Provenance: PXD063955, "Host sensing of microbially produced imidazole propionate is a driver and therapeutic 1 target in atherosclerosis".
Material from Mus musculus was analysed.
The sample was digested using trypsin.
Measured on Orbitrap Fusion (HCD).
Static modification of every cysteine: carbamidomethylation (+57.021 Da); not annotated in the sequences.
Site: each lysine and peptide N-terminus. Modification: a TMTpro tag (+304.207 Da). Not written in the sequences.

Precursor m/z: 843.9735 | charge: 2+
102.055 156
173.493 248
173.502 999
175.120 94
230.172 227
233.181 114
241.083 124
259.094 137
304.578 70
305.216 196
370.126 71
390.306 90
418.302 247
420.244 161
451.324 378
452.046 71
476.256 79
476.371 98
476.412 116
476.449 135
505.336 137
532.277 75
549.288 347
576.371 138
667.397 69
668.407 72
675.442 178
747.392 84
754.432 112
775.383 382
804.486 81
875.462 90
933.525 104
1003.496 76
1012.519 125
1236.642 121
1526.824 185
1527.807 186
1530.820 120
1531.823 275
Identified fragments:
451.324  y1 +K
667.397  y3 +TD
754.432  y4 +S
1012.519  y6 +EE
418.302  b1 +L
505.336  b2 +S
576.371  b3 +A
675.442  b4 +V
804.486  b5 +E
933.525  b6 +E
1236.642  b9 +STD
390.306  a1
102.055  Imm-E
305.216  intact tag
Peptide call: LSAVEESTDK - 0.99
PTMs: only the fixed ones | Formula: C60[13C]14H125N13[15N]4O26 | Theoretical neutral mass: 1685.9333 Da | Precursor error: -0.5 ppm | Share of listed intensity explained: 31% | Cleavages seen: 8 of 9 | Protein's organism: Mus musculus